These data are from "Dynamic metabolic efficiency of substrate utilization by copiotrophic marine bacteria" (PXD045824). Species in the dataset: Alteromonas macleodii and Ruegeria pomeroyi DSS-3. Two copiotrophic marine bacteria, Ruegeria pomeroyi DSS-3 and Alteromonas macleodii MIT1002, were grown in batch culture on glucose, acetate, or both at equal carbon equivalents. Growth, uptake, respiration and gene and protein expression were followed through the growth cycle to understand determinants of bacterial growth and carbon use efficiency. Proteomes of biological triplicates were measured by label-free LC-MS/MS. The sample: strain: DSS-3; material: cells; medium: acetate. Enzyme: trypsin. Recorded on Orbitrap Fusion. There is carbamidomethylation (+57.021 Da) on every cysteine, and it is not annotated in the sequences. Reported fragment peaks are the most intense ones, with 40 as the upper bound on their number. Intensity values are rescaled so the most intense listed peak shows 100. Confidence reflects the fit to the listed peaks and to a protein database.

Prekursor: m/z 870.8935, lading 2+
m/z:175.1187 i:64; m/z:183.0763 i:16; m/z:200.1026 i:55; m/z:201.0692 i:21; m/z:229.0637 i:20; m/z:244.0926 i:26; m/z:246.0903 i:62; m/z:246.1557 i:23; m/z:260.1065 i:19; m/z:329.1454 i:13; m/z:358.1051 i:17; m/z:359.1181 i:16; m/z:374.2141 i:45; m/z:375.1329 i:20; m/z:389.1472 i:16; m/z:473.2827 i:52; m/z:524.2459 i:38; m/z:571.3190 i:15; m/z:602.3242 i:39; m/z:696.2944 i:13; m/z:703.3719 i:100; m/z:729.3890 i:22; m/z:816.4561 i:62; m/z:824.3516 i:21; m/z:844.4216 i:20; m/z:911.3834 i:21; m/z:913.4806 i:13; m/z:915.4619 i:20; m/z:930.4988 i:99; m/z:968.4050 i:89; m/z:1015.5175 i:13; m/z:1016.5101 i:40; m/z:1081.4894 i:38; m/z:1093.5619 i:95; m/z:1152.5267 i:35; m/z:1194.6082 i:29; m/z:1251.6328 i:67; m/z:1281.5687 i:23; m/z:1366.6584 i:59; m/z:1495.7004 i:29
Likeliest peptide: MNEDGTYNLTEVQAR
Est. probability: 99%
Close rivals: n/a
Elemental formula: C71H113N21O28S | Theoretical neutral mass: 1739.7785 Da | Explained intensity: 67% | Cleavages seen: 13 of 14 | Protein: DNA gyrase subunit A (gyrA, Q5LRS4) | Position in protein: 448-462 | Stretches of unproven order: M1-N2
Peak annotations: {"y1": 175.1187, "int(QA)": 200.1026, "b2-NH3": 229.0637, "int(NE)": 244.0926, "b2": 246.0903, "y2": 246.1557, "b3-NH3": 358.1051, "int(NED)": 359.1181, "y3": 374.2141, "b3": 375.1329, "y4": 473.2827, "y5": 602.3242, "y6": 703.3719, "y7": 816.4561, "y8-NH3": 913.4806, "y8": 930.4988, "y9": 1093.5619, "y10": 1194.6082, "y11": 1251.6328, "y12": 1366.6584, "y13": 1495.7004}